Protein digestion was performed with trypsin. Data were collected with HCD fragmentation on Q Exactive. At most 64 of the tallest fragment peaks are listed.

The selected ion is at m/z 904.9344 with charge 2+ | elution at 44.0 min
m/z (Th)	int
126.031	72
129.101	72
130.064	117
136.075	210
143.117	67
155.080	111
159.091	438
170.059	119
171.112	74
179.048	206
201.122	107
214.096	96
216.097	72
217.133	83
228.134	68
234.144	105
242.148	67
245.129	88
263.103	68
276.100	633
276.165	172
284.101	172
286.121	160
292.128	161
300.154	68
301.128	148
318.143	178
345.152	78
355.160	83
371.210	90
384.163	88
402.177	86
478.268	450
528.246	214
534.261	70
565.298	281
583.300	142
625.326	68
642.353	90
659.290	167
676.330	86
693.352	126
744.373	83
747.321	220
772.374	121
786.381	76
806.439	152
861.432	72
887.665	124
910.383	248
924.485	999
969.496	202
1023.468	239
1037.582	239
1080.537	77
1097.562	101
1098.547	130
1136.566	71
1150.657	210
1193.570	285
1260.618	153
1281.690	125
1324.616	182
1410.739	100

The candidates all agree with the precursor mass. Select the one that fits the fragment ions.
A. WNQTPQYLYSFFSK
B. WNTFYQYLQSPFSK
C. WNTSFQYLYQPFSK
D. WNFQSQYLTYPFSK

Option: B; peptide: WNTFYQYLQSPFSK. Matches among the b and y ions: 2 for A, 10 for B, 4 for C and 3 for D.

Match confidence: 0.99
Assigned peaks: y1-H2O = 129.10, Y immonium = 136.08, W immonium = 159.09, y2 = 234.14, b2-NH3 = 284.10, b2 = 301.13, b3-H2O = 384.16, b3 = 402.18, y4 = 478.27, y5 = 565.30, y6-NH3 = 676.33, y6 = 693.35, y7 = 806.44, y8 = 969.50, y9-NH3 = 1080.54, y9 = 1097.56, y10 = 1260.62